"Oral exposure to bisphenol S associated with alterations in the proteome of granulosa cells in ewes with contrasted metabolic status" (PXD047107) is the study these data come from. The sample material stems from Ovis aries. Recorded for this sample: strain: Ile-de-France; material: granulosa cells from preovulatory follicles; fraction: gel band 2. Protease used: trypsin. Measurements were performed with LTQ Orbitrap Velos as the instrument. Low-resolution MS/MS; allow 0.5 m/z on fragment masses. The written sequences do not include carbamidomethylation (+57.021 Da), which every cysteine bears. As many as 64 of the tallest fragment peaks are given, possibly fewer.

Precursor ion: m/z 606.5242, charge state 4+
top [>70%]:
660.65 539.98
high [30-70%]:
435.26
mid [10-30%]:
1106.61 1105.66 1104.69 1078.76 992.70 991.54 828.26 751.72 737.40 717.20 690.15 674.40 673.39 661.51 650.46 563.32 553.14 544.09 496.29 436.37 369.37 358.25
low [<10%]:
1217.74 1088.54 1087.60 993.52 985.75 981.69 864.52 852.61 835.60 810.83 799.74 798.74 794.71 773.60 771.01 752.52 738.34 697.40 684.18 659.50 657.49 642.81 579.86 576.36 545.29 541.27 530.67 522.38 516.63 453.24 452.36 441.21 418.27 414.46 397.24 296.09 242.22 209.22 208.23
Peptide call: NGGETSEMYLIQPEDSSKPYR and a sodium ion in place of a proton (+21.982 Da), position not fixed by the fragments [fairly confident, 90%]
Observed mass: 2422.068 Da
Explained peaks:
- 358.25: b4
- 369.37: y6++
- 418.27: y3-NH3
- 435.26: y3
- 436.37: y3 isotope
- 441.21: b5-H2O
- 539.98: y9++
- 544.09: b10-H2O++
- 553.14: b10++
- 563.32: y4
- 650.46: y5
- 660.65: y11++
- 673.39: b12++
- 697.40: b7
- 717.20: y12++
- 737.40: y6
- 738.34: y6 isotope
- 751.72: y19+++
- 798.74: y13++
- 828.26: b8
- 852.61: y7
- 981.69: y8
- 991.54: b9
- 992.70: b9 isotope
- 1078.76: y9
- 1104.69: b10
- 1217.74: b11